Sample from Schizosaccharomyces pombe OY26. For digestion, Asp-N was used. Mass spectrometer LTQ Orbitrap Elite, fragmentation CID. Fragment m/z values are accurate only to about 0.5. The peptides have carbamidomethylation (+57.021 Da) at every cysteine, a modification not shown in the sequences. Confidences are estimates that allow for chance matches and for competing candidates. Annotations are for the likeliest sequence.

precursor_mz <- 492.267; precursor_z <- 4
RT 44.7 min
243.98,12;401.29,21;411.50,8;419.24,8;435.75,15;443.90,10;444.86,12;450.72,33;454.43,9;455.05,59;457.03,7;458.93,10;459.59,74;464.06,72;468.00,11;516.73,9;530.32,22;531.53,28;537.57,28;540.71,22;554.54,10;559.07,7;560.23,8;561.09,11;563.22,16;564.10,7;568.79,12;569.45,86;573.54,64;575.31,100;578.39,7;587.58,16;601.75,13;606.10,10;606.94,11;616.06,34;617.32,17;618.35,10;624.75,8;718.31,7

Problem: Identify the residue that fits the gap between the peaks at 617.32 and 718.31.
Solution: Here the gap is 100.99, a match for threonine (T) with its residue mass of 101.05.

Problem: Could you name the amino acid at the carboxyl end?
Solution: Leucine or isoleucine, written L/I.

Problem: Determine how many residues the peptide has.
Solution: The peptide is 17 residues long.

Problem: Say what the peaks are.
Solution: y3 at 401.29; y4 at 530.32; y5 at 617.32; y6 at 718.31; y9²⁺ at 540.71; y10²⁺ at 569.45; y14³⁺ at 537.57; y15³⁺ at 575.31; b2 at 243.98; b8²⁺ at 443.90; b12³⁺ at 450.72; b11-H2O²⁺ at 616.06

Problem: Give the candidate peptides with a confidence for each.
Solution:
1. DQIRTSQGPKHTSEIRL, 0.99

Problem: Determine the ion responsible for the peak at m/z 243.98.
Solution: The m/z 243.98 peak is b2, meaning the first 2 residues (DQ), charge 1+.